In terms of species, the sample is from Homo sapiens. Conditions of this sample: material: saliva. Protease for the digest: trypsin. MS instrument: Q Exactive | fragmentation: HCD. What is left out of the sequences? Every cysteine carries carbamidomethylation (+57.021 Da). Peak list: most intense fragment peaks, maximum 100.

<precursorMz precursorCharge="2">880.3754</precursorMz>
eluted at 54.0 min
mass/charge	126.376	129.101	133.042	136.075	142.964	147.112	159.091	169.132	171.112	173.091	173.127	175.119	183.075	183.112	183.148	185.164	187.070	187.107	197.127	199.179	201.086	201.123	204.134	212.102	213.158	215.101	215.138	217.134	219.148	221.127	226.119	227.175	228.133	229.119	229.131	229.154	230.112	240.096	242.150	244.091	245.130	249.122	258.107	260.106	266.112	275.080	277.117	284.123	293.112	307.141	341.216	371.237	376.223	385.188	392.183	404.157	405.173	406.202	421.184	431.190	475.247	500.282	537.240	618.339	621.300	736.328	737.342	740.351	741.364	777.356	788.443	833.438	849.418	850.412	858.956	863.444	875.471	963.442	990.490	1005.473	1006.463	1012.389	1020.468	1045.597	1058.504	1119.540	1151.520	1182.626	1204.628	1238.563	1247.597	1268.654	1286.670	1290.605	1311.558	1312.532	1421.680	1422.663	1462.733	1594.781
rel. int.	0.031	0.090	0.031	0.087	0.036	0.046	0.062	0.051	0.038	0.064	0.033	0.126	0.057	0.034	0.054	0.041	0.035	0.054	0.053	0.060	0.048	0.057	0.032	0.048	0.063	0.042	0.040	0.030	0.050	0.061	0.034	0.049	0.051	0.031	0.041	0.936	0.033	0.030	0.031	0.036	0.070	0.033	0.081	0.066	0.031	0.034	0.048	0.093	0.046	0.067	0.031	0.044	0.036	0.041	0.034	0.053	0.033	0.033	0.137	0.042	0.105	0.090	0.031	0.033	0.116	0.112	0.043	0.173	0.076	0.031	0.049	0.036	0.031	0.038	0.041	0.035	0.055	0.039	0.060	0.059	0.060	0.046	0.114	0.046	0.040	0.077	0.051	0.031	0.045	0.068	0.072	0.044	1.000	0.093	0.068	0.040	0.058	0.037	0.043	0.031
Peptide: EATFCMGNIDSINCK
Match confidence: high, 99%
Modified residues: only the fixed ones; Error: -0.7 ppm; Matched intensity: 17%; Measured neutral mass: 1758.736 Da; Peptide ends: one end was not made by the enzyme
Assignments:
ion	m/z
y3	421.18
y5	621.30
y9	1020.47
y6	736.33
b3-H2O	284.12
y1-H2O	129.10
y11	1311.56
y2	307.14
a2	173.09
b2-H2O	183.08
y3-NH3	404.16
y10	1151.52
b2	201.09
y1	147.11
b4-H2O	431.19
y8	963.44
y7	849.42
Imm-C(cam)	133.04